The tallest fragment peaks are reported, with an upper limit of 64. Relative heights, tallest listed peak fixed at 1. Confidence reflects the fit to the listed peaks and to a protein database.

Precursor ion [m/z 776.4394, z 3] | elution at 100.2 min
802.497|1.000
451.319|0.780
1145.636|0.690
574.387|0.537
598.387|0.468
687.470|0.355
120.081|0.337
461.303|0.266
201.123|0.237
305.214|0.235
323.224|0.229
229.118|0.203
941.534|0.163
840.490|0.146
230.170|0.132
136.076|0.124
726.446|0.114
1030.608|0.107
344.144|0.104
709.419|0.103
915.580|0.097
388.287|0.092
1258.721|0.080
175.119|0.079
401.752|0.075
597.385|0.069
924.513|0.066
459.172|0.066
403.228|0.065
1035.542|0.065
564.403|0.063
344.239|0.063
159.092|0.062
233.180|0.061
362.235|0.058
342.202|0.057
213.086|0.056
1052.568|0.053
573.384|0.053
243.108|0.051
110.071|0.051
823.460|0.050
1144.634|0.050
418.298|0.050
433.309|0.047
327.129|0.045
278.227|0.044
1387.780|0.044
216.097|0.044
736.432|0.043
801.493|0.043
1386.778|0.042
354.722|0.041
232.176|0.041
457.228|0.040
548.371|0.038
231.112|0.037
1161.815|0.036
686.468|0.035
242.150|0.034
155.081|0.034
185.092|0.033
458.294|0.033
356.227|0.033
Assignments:
mz,ion
451.32,y1
598.39,y2
726.45,y3
840.49,y4
941.53,y5
362.24,b1
461.30,b2
574.39,b3
687.47,b4
802.50,b5
915.58,b6
1030.61,b7
1145.64,b8
1258.72,b9
1386.78,b10
709.42,y3-NH3
823.46,y4-NH3
924.51,y5-NH3
1052.57,y6-NH3
433.31,a2
201.12,LD-CO internal
216.10,TN internal
229.12,LD internal
242.15,LQ internal
243.11,NQ internal
342.20,LLD internal
344.14,DID internal
457.23,LDID internal
459.17,DIDD internal
120.08,imm F
305.21,whole tag
1387.78,b10 M+1
Candidate: (+304.21)-GVLLDIDDLQTNQFK(+304.21) (prob. 0.99)
Elemental formula: C92[13C]14H173N21[15N]4O32
Monoisotopic mass: 2326.3030 Da
Error: -2.8 ppm
Backbone bonds with an ion: 14 of 14
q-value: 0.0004
Stretches of unproven order: none

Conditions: The biological source of the sample is Homo sapiens. enzyme=trypsin. MS instrument: Orbitrap Exploris 480 | fragmentation: HCD.